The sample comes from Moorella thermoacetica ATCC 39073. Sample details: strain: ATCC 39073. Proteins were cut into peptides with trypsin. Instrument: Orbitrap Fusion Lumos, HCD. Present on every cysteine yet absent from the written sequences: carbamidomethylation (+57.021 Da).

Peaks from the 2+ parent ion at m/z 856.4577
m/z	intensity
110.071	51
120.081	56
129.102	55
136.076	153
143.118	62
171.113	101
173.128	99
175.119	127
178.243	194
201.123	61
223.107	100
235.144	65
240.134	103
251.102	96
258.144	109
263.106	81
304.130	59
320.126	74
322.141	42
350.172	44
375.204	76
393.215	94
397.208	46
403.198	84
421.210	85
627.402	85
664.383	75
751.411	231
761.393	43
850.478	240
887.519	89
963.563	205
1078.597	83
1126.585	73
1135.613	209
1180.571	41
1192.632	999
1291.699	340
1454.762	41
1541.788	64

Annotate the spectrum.
175.119 y1; 664.383 y6; 751.411 y7; 850.478 y8; 963.563 y9; 1078.597 y10; 1135.613 y11; 1192.632 y12; 1291.699 y13; 1454.762 y14; 1541.788 y15; 171.113 b2; 258.144 b3; 421.210 b4; 240.134 b3-H2O; 403.198 b4-H2O; 143.118 a2; 393.215 a4; 223.107 internal SY-CO; 251.102 internal SY; 304.130 internal ASY-H2O; 322.141 internal ASY; 350.172 internal SYV; 120.081 Imm-F; 136.076 Imm-Y

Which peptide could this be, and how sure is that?
1. VASYVGGDIVSGALFTR	99%